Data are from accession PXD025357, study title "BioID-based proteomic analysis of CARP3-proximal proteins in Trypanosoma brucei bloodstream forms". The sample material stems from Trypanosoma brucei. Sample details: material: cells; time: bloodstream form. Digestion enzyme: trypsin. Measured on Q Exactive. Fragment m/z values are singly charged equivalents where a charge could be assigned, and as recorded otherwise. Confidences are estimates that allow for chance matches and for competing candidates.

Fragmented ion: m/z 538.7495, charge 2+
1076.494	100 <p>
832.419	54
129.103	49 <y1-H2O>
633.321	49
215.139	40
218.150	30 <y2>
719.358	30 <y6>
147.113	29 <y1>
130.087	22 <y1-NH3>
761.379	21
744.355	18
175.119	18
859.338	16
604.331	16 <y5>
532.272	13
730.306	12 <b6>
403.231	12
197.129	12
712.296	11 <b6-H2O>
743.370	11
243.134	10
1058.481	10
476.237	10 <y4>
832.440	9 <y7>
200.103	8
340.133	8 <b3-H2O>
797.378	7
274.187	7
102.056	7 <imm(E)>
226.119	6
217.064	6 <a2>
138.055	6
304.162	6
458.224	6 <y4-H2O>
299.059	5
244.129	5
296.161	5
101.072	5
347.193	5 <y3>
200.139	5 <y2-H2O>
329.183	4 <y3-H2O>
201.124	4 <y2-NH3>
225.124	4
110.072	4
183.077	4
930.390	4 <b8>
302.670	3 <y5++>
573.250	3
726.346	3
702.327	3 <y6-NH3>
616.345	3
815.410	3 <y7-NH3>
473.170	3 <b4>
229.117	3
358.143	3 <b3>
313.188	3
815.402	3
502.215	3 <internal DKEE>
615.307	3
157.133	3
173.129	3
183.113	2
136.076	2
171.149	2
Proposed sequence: C[Pyro-carbamidomethyl]TLDKEEAK
Confidence: medium
Precursor neutral mass: 1075.484 Da